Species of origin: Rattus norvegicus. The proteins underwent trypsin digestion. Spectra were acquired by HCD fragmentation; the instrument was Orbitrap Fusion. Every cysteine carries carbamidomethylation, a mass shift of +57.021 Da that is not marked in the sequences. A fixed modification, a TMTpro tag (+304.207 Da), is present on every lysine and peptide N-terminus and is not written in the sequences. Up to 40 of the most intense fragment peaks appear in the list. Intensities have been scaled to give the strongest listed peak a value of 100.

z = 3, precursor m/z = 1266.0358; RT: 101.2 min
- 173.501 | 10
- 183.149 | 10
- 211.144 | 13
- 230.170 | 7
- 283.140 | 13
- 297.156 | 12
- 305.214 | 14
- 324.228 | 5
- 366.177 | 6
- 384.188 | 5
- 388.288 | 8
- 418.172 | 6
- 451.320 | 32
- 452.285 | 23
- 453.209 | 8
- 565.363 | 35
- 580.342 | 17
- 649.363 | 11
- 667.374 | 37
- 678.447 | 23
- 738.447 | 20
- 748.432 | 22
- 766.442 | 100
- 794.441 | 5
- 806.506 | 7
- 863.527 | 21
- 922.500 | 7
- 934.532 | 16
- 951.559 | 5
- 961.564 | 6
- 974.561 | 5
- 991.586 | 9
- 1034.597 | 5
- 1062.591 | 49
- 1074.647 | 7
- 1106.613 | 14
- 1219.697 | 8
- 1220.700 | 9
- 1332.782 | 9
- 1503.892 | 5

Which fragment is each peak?
451.32: y1 +K, 565.36: y2 +N, 678.45: y3 +L, 806.51: y4 +Q, 863.53: y5 +G, 991.59: y6 +Q, 1106.61: y7 +D, 1219.70: y8 +L, 1332.78: y9 +L, 452.29: b1 +F, 580.34: b2 +Q, 667.37: b3 +S, 766.44: b4 +V, 934.53: b6 +PA, 1062.59: b7 +Q, 974.56: y6-NH3, 649.36: b3-H2O, 748.43: b4-H2O, 738.45: a4, 1034.60: a7, 183.15: internal PL-CO, 211.14: internal PL, 283.14: internal QPG, 297.16: internal PAQ, 324.23: internal PLL, 384.19: internal PGQT, 305.21: tag ion, 1220.70: y8 13C

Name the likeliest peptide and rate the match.
1. FQSVPAQPGQTSPLLQYFGILLDQGQLNK	99%